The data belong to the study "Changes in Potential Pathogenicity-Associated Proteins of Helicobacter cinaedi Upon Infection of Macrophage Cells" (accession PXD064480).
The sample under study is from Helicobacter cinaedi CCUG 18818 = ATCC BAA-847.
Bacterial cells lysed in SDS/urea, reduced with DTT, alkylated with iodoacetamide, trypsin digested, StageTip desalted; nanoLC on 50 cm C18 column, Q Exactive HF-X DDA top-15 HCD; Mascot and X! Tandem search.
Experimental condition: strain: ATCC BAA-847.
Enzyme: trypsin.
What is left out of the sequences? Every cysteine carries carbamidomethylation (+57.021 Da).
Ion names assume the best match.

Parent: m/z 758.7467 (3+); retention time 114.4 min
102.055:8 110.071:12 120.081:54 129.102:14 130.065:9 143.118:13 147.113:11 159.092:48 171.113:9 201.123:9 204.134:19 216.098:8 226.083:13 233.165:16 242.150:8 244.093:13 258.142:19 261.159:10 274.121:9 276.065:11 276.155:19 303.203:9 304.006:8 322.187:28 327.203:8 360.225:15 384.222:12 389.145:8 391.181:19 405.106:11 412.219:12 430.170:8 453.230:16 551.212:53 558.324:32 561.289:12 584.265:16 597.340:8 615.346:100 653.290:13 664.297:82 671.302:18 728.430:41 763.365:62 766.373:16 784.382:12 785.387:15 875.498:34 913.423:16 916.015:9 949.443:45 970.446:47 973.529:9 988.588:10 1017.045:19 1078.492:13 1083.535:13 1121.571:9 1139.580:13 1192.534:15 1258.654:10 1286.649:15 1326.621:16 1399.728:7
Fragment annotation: y1 +K (147.113) | y2 +G (204.134) | y3 +V (303.203) | y4 +G (360.225) | y6 +PT (558.324) | y7 +G (615.346) | y8 +L (728.430) | y9 +F (875.498) | y10 +L (988.588) | y18++ (916.015) | y19++ +D (973.529) | y20++ +S (1017.045) | b3 +AGL (242.150) | b8 (785.387) | b12 (1139.580) | b13 +F (1286.649) | b14 +L (1399.728) | y1-H2O (129.102) | y7-H2O (597.340) | b12-H2O (1121.571) | b12-H2O++ (561.289) | a13 (1258.654) | int. PTGVG (412.219) | imm(F) (120.081)
Top hit: AGLSDANRPIGSFLFLGPTGVGK
Match confidence: 99%
Runners-up: n/a
Modifications: none; Elemental formula: C103H164N28O30; Monoisotopic mass: 2273.2168 Da; Precursor mass error: +0.6 ppm; Bonds covered: 14 of 22; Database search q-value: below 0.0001; Protein: Chaperone protein ClpB (clpA, A0AAI8MLV8); Protein's organism: Helicobacter cinaedi; Observed mass: 2273.218 Da; Order not fixed by the main ion series: A1-L3, A6-R8, P9-S12, P18-T19